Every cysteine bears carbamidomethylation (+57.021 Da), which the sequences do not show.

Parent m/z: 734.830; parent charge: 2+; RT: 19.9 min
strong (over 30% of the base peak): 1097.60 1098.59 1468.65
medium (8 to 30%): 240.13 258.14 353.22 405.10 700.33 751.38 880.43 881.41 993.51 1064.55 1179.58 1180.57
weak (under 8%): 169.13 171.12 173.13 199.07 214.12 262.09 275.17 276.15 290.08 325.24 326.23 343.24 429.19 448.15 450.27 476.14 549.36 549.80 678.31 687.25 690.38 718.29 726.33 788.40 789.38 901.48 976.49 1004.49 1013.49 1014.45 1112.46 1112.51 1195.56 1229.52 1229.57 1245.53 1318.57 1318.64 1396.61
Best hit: CEDAIEWDFKR
Est. probability: 99%
Modifications: only the fixed ones; Molecular formula: C64H93N17O21S; Theoretical neutral mass: 1467.6453 Da; Explained intensity: 45%; Bonds covered: 5 of 10; Precursor neutral mass: 1467.645 Da; Order not fixed by the main ion series: C1-E2, W7-R11
Fragment ions: 262.09 -> a2, 290.08 -> b2, 405.10 -> b3, 448.15 -> a4, 476.14 -> b4, 726.33 -> precursor-NH3(2+), 751.38 -> y5, 880.43 -> y6, 976.49 -> y7-NH3, 993.51 -> y7, 1064.55 -> y8, 1179.58 -> y9, 1468.65 -> precursor

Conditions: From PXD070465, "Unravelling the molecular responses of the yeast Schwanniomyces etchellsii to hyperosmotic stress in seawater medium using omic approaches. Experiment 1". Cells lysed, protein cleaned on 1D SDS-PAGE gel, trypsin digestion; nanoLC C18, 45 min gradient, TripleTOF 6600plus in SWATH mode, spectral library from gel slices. The protease here was trypsin. The instrument in this experiment was TripleTOF 6600+.